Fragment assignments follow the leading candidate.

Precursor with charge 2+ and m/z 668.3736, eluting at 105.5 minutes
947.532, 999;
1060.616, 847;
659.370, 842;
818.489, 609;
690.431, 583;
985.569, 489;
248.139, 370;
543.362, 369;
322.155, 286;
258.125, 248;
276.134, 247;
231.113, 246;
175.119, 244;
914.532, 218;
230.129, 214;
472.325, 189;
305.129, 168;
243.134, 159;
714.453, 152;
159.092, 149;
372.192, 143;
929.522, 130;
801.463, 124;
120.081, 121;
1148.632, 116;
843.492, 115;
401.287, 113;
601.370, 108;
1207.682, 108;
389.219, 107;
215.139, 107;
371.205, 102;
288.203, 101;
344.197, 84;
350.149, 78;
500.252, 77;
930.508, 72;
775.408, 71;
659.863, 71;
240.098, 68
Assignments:
175.119	y1
288.203	y2
401.287	y3
472.325	y4
543.362	y5
690.431	y6
818.489	y7
947.532	y8
1060.616	y9
1207.682	y10
276.134	b2
389.219	b3
801.463	y7-NH3
929.522	y8-H2O
930.508	y8-NH3
258.125	b2-H2O
371.205	b3-H2O
372.192	b3-NH3
500.252	b4-H2O
248.139	a2
659.370	prec-H2O^2
659.863	prec-NH3^2
215.139	internal IE-CO
243.134	internal IE
120.081	F immonium
Interpretation: QFIEQFAALLR - near certain, 99%
PTMs: none
Intensity explained: 73%
Neutral mass: 1334.733 Da
Stretches of unproven order: none

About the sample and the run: Organism: Moorella thermoacetica ATCC 39073. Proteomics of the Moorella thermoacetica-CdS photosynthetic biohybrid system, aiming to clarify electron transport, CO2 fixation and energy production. The proteins had been digested by trypsin. Spectra from Orbitrap Fusion Lumos, fragmentation method HCD.